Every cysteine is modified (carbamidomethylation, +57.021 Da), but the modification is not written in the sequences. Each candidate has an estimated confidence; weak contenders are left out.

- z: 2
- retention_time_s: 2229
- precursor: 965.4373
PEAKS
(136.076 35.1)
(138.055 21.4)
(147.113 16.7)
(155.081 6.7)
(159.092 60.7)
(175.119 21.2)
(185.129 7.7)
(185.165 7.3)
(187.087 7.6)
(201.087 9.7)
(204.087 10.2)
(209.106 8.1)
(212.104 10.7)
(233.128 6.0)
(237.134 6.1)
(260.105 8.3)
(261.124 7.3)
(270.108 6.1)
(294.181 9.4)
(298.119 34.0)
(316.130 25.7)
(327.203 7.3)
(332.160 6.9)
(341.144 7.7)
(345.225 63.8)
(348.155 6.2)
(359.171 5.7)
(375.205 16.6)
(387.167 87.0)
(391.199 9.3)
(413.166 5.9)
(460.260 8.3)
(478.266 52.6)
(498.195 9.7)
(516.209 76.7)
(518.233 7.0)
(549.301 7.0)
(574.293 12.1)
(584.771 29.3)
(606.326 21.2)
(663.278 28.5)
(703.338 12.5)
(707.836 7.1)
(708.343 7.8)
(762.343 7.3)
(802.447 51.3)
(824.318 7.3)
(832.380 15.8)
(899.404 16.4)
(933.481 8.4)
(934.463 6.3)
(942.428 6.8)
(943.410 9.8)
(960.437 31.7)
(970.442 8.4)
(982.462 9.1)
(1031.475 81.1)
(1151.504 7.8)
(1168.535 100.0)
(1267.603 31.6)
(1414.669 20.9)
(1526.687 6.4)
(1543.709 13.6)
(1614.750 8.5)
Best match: [+42.0106]-SWAEFVHAQEENDGIR (0.99)
PTMs: acetylation on the N-terminus | Measured neutral mass: 1928.860 Da | Residues whose order the peaks leave open: S1-W2, N12-D13, G14-I15
Peak assignments:
  159.092 imm W
  175.119 y1
  201.087 int(AE)
  209.106 int(HA)
  237.134 int(VH)
  298.119 b2-H2O
  316.130 b2
  345.225 y3
  348.155 int(AEF)
  359.171 a3
  387.167 b3
  498.195 b4-H2O
  516.209 b4
  574.293 y5
  584.771 y10++
  663.278 b5
  703.338 y6
  707.836 y12++
  708.343 y12++ isotope
  762.343 b6
  832.380 y7
  899.404 b7
  942.428 y8-H2O
  943.410 y8-NH3
  960.437 y8
  970.442 b8
  1031.475 y9
  1151.504 y10-NH3
  1168.535 y10
  1267.603 y11
  1414.669 y12
  1526.687 y13-NH3
  1543.709 y13
  1614.750 y14

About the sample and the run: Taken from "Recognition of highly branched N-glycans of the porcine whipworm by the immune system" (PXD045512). The origin of the sample is Trichuris suis. Peptides were produced with trypsin as the protease. The instrument in this experiment was Q Exactive.